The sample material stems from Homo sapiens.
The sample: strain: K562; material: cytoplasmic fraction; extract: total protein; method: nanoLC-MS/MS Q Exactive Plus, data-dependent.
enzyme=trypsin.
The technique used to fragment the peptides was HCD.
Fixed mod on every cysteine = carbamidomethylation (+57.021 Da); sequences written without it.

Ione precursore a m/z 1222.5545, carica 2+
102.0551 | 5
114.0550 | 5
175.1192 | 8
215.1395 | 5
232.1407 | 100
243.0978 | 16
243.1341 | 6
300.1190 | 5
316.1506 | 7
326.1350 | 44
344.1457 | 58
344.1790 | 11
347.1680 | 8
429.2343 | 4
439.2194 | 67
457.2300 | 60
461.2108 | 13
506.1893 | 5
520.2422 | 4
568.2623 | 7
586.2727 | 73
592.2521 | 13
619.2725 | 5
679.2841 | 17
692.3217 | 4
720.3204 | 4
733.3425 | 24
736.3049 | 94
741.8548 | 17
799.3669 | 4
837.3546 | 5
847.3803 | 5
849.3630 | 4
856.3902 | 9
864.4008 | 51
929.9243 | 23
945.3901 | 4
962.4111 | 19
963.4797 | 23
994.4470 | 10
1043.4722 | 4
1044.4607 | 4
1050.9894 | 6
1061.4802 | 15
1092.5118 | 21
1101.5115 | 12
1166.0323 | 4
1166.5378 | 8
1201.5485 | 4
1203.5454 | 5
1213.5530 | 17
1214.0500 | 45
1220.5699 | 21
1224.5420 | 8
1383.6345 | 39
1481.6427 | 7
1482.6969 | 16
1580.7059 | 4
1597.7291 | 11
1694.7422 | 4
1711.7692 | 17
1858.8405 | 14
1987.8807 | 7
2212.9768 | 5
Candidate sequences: {"(ac)-AETLEFNDVYQEVKGSMNDGR": "99%"}
Calculated mass: 2443.0962 Da; Matched intensity: 96%; Backbone bonds with an ion: 20 of 20; Source protein: FACT complex subunit SSRP1 (SSRP1, Q08945); Organism: Homo sapiens; Order not fixed by the main ion series: none
Identified fragments: immonium E = 102.0551, b1 = 114.0550, y1 = 175.1192, internal TL = 215.1395, y2 = 232.1407, b2 = 243.0978, internal LE = 243.1341, a3 = 316.1506, b3-H2O = 326.1350, b3 = 344.1457, internal ETL = 344.1790, y3 = 347.1680, a4 = 429.2343, b4-H2O = 439.2194, b4 = 457.2300, y4 = 461.2108, internal EFND = 506.1893, internal VYQE = 520.2422, b5-H2O = 568.2623, b5 = 586.2727, y5 = 592.2521, y6 = 679.2841, y12 2+ = 692.3217, b6 = 733.3425, y7 = 736.3049, y13 2+ = 741.8548, y14 2+ = 799.3669, b7 = 847.3803, y15 2+ = 856.3902, y8 = 864.4008, y16 2+ = 929.9243, b8-NH3 = 945.3901, b8 = 962.4111, y17 2+ = 994.4470, b9-H2O = 1043.4722, b9-NH3 = 1044.4607, y18 2+ = 1050.9894, b9 = 1061.4802, y10 = 1092.5118, y19 2+ = 1101.5115, y20 2+ = 1166.0323, y20 2+ isotope = 1166.5378, y11-NH3 = 1203.5454, precursor-H2O 2+ = 1213.5530, precursor-NH3 2+ = 1214.0500, y11 = 1220.5699, b10 = 1224.5420, y12 = 1383.6345, b12 = 1481.6427, y13 = 1482.6969, b13 = 1580.7059, y14 = 1597.7291, y15-NH3 = 1694.7422, y15 = 1711.7692, y16 = 1858.8405, y17 = 1987.8807, b19 = 2212.9768